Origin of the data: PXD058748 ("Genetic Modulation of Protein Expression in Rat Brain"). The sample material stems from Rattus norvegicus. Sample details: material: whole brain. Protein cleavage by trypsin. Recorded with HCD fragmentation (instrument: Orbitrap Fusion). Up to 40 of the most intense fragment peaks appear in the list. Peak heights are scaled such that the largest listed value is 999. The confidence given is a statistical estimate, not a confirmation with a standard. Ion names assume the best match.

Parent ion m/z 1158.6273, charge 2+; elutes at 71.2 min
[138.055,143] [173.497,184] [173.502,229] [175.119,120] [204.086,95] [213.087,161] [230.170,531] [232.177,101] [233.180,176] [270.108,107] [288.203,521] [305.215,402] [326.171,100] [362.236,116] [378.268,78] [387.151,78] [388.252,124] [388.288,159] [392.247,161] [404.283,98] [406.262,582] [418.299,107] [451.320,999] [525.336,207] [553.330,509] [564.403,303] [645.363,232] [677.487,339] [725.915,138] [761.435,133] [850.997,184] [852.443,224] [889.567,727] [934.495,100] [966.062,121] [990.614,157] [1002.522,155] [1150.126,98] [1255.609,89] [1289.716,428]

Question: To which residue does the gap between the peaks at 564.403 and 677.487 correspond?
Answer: Here the gap is 113.084, a match for leucine or isoleucine (L/I) with its residue mass of 113.084.

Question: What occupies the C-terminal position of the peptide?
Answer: That is lysine (K).

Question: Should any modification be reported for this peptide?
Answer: Yes, the following: a TMTpro tag on the N-terminus and a TMTpro tag on K16.

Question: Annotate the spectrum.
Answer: 451.32: y1; 564.40: y2; 677.49: y3; 889.57: y5; 990.61: y6; 406.26: b1; 553.33: b2; 852.44: b5; 1255.61: b9; 378.27: a1; 525.34: a2; 1150.13: parent-NH3^2; 213.09: internal-PD; 326.17: internal-PDL; 387.15: internal-PSDS; 305.22: whole tag

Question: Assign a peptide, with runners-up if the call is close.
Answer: [TMTpro]-TFPSDSSTQATPDLLK[TMTpro]
Estimated confidence: very strong
Next best: nothing close

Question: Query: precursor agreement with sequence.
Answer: We calculate m/z 1158.6326, so the error is -4.5 ppm.

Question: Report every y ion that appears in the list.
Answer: y1, y2, y3, y5 and y6.